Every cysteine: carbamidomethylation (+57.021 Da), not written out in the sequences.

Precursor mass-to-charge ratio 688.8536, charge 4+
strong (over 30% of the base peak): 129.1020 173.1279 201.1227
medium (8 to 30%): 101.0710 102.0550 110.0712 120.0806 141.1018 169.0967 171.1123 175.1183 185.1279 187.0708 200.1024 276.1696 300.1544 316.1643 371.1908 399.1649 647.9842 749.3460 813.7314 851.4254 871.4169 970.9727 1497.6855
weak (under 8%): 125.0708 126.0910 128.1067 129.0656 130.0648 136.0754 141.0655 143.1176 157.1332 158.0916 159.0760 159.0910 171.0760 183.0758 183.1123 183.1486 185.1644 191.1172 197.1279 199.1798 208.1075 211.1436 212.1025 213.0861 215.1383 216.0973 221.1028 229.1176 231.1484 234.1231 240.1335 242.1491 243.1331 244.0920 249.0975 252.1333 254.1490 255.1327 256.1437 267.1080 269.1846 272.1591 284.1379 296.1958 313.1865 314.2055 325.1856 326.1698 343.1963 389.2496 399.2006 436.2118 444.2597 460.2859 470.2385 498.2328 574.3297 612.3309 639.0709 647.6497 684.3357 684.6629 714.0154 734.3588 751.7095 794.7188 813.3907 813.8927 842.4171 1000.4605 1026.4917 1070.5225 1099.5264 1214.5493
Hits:
1) SLLGELAQPAFKPWDVEHCNATLR 99%
Modified residues: only the fixed ones
Monoisotopic mass: 2751.3803 Da
Mass error: +1.8 ppm
Intensity explained: 79%
Bond coverage: 17 of 23
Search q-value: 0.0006
Specificity: one end was not made by the enzyme
Peak labels:
101.0710,Imm-Q
102.0550,Imm-E
110.0712,Imm-H
120.0806,Imm-F
141.1018,int PA-CO
143.1176,int LG-CO
157.1332,int LA-CO
158.0916,y1-NH3
159.0760,int GE-CO
159.0910,Imm-W
169.0967,int PA
171.1123,int LG
173.1279,a2
175.1183,y1
183.1123,b2-H2O
185.1279,int LA
187.0708,int GE
197.1279,int TL-H2O
200.1024,int AQ
201.1227,b2
215.1383,int TL
229.1176,int VE
243.1331,int EL
249.0975,int EH-H2O
256.1437,int PW-CO
267.1080,int EH
276.1696,int FK
284.1379,int PW
296.1958,b3-H2O
300.1544,int LGE
313.1865,int LAQ
314.2055,b3
316.1643,int PAF
371.1908,int GELA
389.2496,y3
399.1649,int PWD
436.2118,y7²⁺
444.2597,int PAFK
460.2859,y4
498.2328,int PWDV
574.3297,y5
647.6497,y16³⁺
647.9842,y16³⁺ M+1
714.0154,y18³⁺
734.3588,y6
749.3460,y12²⁺
751.7095,y19³⁺
794.7188,y20³⁺
813.3907,y13²⁺
813.7314,y21³⁺
813.8927,y13²⁺ M+1
851.4254,y22³⁺
871.4169,y7
970.9727,y16²⁺
1000.4605,y8
1026.4917,y17-NH3²⁺
1070.5225,y18²⁺
1099.5264,y9
1214.5493,y10
1497.6855,y12

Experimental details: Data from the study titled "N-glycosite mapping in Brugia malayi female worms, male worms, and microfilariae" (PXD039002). The sample material stems from Brugia malayi. Recorded for this sample: material: microfilariae; time: microfilariae; treatment: PNGase F deglycosylation in 18O water; extract: total tryptic peptides (no enrichment). The protease here was trypsin. The measurements used Q Exactive as the mass spectrometer and HCD for fragmentation.